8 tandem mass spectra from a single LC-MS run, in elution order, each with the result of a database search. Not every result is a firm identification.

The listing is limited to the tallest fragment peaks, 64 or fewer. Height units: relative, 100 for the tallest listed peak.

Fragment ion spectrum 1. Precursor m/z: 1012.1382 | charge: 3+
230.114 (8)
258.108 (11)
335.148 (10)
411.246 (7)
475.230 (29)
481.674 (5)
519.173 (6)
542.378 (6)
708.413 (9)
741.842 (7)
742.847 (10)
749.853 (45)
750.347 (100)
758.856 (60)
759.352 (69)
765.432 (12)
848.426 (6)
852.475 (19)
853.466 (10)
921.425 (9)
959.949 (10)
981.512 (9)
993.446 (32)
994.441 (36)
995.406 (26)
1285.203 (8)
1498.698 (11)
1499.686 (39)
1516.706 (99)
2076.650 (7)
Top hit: VDPPDEHILQQEDTAVAPPDSM(ox)QGRDR as its M+2 isotope (35%) or SVLVGDMPTFGSENTFEAIDRDELM(ox)SR as its M+2 isotope (15%)
More than one sequence is compatible with the scan.
Fragment annotation, taking the likeliest candidate: {"b(13)": 1516.706, "b(13)++": 758.856, "b(13)-H2O": 1498.698, "b(13)-NH3": 1499.686, "b(13)-H2O++": 749.853, "b(13)-NH3++": 750.347, "b(17)-NH3++": 921.425, "internal QE-CO": 230.114, "internal QE": 258.108, "b(13)++ M+1": 759.352}

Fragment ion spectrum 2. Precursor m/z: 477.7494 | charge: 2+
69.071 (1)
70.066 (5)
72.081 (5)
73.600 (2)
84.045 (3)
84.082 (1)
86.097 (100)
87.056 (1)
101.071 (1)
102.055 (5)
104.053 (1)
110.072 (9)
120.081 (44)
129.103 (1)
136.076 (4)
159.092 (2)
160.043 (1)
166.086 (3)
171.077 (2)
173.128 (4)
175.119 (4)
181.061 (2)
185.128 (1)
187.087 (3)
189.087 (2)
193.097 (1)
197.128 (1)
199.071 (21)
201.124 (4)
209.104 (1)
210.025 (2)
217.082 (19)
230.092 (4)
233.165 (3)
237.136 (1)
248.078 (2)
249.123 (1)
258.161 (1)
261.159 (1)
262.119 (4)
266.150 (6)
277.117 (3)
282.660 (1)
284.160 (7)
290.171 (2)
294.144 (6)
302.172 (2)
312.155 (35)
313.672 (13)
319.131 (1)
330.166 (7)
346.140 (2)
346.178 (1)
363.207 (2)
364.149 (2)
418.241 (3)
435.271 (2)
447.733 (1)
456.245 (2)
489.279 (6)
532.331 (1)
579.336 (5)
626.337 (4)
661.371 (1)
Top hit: (carb)-WVHAVSGR (40%)
Fragment annotation: {"y(1) +R": 175.119, "y(4) +VSG": 418.241, "y(5) +A": 489.279, "y(6) +H": 626.337, "y(6)++": 313.672, "y(7)++ +V": 363.207, "b(1) +(carb)-W": 230.092, "V immonium": 72.081, "H immonium": 110.072, "W immonium": 159.092}

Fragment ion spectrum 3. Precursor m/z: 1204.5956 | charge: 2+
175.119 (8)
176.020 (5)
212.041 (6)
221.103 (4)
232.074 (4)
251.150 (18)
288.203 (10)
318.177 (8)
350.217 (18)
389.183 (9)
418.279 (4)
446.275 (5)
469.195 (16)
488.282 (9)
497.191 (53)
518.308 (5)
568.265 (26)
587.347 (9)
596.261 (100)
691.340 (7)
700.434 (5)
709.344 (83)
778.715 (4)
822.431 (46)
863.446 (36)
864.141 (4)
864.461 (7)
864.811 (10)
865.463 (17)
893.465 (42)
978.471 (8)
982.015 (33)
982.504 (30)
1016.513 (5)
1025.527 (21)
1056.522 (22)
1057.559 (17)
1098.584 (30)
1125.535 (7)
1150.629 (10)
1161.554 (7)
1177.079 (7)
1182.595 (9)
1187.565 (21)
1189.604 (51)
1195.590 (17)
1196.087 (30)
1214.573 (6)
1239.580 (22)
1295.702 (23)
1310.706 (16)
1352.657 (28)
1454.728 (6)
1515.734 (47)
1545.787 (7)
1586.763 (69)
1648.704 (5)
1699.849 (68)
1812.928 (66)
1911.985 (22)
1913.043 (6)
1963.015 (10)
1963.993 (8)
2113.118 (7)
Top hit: AC(cam)QHVILAYLNFDK(cam)C(cam)TELR (55%) or AC(cam)QHVILAYLNFDKC(cam)TE(cam)LR (15%)
The fragments leave the site open.
Fragment annotation, taking the likeliest candidate: {"y(1) +R": 175.119, "y(2) +L": 288.203, "y(6)": 863.446, "y(7) +D": 978.471, "y(8) +F": 1125.535, "y(9) +N": 1239.580, "y(10) +L": 1352.657, "y(11) +Y": 1515.734, "y(12) +A": 1586.763, "y(13) +L": 1699.849, "y(14) +I": 1812.928, "y(15) +V": 1911.985, "b(2) +AC(cam)": 232.074, "b(4) +QH": 497.191, "b(5) +V": 596.261, "b(6) +I": 709.344, "b(7) +L": 822.431, "b(8) +A": 893.465, "b(9) +Y": 1056.522, "y(16)-NH3++": 1016.513, "b(6)-H2O": 691.340, "a(4)": 469.195, "a(5)": 568.265, "p-H2O++": 1195.590, "p-NH3++": 1196.087, "internal HVI": 350.217}

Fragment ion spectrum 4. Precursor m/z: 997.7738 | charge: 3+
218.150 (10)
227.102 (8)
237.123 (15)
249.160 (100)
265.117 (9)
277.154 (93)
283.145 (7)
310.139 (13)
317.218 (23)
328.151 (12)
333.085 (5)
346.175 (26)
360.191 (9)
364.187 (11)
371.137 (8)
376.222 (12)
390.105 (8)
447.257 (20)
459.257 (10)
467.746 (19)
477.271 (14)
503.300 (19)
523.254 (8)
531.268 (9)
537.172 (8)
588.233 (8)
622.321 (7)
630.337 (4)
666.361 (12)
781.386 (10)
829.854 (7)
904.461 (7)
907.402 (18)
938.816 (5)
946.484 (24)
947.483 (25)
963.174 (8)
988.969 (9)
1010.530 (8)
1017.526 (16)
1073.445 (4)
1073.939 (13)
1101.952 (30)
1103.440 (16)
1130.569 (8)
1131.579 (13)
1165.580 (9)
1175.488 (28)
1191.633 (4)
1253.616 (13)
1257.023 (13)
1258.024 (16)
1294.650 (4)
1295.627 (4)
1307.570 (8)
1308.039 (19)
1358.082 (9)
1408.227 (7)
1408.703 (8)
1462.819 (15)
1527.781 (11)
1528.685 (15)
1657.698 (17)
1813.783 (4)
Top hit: LYVTYFGGC(cam)DGVEC(cam)DNETKDYWIGK as its M+2 isotope (99%)
Fragment annotation: {"y(3) +IGK": 317.218, "y(4) +W": 503.300, "y(5) +Y": 666.361, "y(6) +D": 781.386, "y(8) +TK": 1010.530, "y(10) +NE": 1253.616, "y(12) +C(cam)D": 1528.685, "y(13) +E": 1657.698, "y(15)++ +GV": 907.402, "y(18)++ +GC(cam)D": 1073.445, "y(19)++ +G": 1101.952, "y(20)++ +F": 1175.488, "y(21)++ +Y": 1257.023, "b(2) +LY": 277.154, "b(3) +V": 376.222, "b(4) +T": 477.271, "b(4)-H2O": 459.257, "b(5)-H2O": 622.321, "a(2)": 249.160, "internal TY-CO": 237.123, "internal TY": 265.117, "internal GC(cam)D": 333.085, "internal YVT-H2O": 346.175, "internal YVT": 364.187, "internal C(cam)DN": 390.105, "y(18)++ M+1": 1073.939}

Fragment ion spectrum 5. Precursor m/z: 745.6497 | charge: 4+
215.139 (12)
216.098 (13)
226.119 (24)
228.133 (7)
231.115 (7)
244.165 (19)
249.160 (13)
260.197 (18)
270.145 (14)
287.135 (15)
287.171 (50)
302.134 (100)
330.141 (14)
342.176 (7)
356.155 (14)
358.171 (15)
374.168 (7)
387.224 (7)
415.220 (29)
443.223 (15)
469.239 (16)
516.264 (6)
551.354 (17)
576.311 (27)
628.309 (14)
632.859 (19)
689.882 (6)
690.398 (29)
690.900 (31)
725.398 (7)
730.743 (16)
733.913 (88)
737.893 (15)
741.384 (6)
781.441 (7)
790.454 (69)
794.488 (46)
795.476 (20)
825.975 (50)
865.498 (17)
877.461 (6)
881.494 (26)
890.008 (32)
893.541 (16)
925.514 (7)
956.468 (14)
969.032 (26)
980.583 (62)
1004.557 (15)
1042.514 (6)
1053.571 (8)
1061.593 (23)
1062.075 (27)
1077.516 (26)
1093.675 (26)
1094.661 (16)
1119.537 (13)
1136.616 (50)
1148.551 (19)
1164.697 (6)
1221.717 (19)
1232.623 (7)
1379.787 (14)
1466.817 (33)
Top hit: SDVITNNLNASAQAISGTGALSVGSVYLKK as its M+1 isotope (95%)
Fragment annotation: {"y(4)": 551.354, "y(8)": 893.541, "y(9) +S": 980.583, "y(11) +AL": 1164.697, "y(12) +G": 1221.717, "y(14) +GT": 1379.787, "y(14)++": 690.398, "y(15) +S": 1466.817, "y(15)++": 733.913, "y(16)++ +I": 790.454, "y(17)++ +A": 825.975, "y(18)++ +Q": 890.008, "y(19)++ +A": 925.514, "y(20)++ +S": 969.032, "y(21)++ +A": 1004.557, "b(3) +SDV": 302.134, "b(4) +I": 415.220, "b(5) +T": 516.264, "b(10)": 1042.514, "y(15)-NH3++": 725.398, "y(16)-H2O++": 781.441, "y(18)-NH3++": 881.494, "a(4)": 387.224, "internal IT": 215.139, "internal TN": 216.098, "internal NL": 228.133, "internal SAQ": 287.135, "internal TNN": 330.141, "internal NNL": 342.176, "internal ASAQ": 358.171, "internal ITNN": 443.223, "y(14)++ M+1": 690.900}

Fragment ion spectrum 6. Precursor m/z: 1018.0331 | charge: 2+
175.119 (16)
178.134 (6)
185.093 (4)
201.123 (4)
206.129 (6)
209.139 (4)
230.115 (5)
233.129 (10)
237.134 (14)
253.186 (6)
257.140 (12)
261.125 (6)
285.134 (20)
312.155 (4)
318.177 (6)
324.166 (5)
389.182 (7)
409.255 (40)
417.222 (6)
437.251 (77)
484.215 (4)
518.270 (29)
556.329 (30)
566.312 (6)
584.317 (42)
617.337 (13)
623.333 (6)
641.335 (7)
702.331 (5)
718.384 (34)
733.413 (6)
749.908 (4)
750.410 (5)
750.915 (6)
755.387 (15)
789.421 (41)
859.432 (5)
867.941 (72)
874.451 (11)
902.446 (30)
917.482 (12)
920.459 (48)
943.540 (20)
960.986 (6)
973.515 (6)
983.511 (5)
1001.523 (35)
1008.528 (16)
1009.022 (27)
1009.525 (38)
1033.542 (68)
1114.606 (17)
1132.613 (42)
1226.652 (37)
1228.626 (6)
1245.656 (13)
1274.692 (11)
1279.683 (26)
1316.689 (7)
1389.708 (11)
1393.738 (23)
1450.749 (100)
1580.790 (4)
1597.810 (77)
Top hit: LSVHFGNFVLMATVTNQR as its M+1 isotope (99%)
Fragment annotation: {"y(1) +R": 175.119, "y(3) +NQ": 417.222, "y(4) +T": 518.270, "y(5) +V": 617.337, "y(6) +T": 718.384, "y(7) +A": 789.421, "y(8) +M": 920.459, "y(9) +L": 1033.542, "y(10) +V": 1132.613, "y(11) +F": 1279.683, "y(12) +N": 1393.738, "y(13) +G": 1450.749, "y(14) +F": 1597.810, "y(15)++ +H": 867.941, "y(16)++ +V": 917.482, "y(17)++ +S": 960.986, "b(2) +LS": 201.123, "b(4) +VH": 437.251, "b(5) +F": 584.317, "b(6) +G": 641.335, "b(7) +N": 755.387, "b(8) +F": 902.446, "b(9) +V": 1001.523, "b(10) +L": 1114.606, "b(11) +M": 1245.656, "b(11)++": 623.333, "b(12) +A": 1316.689, "y(14)-NH3": 1580.790, "y(15)-NH3++": 859.432, "b(5)-H2O": 566.312, "b(9)-H2O": 983.511, "b(11)-NH3": 1228.626, "b(14)-H2O++": 749.908, "a(4)": 409.255, "a(5)": 556.329, "a(8)": 874.451, "p-H2O++": 1008.528, "p-NH3++": 1009.022, "internal VH-CO": 209.139, "internal VH": 237.134, "internal HF-CO": 257.140, "internal HF": 285.134, "internal SVH": 324.166, "b(14)-H2O++ M+1": 750.410, "b(14)-H2O++ M+2": 750.915, "p-NH3++ M+1": 1009.525}

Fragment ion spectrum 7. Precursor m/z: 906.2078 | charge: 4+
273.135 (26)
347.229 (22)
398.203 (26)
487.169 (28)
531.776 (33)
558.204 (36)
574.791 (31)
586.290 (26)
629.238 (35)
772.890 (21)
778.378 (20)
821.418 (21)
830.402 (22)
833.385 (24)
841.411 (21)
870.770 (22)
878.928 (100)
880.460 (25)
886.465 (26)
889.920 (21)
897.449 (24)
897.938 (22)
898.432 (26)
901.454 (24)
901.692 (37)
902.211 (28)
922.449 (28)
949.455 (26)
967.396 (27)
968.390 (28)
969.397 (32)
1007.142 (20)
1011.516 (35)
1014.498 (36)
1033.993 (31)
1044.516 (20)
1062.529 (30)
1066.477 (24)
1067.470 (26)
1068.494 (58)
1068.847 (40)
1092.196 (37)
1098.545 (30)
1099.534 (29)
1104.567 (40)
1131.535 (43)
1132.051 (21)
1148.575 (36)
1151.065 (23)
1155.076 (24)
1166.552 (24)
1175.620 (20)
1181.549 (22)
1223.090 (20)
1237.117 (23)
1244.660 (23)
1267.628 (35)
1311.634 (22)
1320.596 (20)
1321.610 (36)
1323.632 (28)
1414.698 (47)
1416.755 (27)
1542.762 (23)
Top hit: SRTPYMVNLLLAGHSSNEGPALYHMDYLAALSK as its M+2 isotope (90%)
Fragment annotation: {"y(3) +LSK": 347.229, "y(9)": 1011.516, "y(10) +H": 1148.575, "y(10)++": 574.791, "y(11) +Y": 1311.634, "y(19)++": 1033.993, "y(22)++ +AGH": 1166.552, "y(23)++ +L": 1223.090, "b(8)": 949.455, "b(9) +L": 1062.529, "b(9)++": 531.776, "b(10) +L": 1175.620, "b(13) +LAG": 1416.755, "b(19)++": 1014.498, "b(21)++ +PA": 1098.545, "b(22)++ +L": 1155.076, "b(28)+++": 1044.516, "y(10)-NH3": 1131.535, "p-NH3++++": 901.454}

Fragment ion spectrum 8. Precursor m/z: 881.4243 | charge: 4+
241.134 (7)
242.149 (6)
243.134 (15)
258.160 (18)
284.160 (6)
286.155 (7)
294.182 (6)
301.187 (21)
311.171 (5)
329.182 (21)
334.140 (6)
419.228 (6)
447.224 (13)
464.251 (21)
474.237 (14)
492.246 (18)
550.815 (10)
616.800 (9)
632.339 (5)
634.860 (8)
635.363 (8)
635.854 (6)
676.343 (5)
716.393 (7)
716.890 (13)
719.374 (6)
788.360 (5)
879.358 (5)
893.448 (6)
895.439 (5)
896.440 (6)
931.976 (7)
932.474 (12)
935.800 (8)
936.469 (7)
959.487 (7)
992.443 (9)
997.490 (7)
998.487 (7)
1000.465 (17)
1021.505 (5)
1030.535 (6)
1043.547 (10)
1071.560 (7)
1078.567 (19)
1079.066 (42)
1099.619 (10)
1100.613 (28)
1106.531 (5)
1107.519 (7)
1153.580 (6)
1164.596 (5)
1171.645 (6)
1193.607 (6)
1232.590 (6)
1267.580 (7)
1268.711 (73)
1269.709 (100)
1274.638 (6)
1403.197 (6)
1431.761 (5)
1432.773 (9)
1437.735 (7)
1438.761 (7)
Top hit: WVDDMAGAGADQYTFHLEATDKPMELIQQIK as its M+1 isotope (45%)
Fragment annotation: {"y(9)": 1099.619, "y(18)++": 1071.560, "y(21)++ +DQY": 1274.638, "b(2) +WV": 286.155, "a(2)": 258.160, "y(9) M+1": 1100.613}

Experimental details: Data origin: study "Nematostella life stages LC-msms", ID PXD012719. Sampled organism(s): Nematostella vectensis. Peptides were generated by digestion with trypsin. Instrument: Q Exactive, HCD.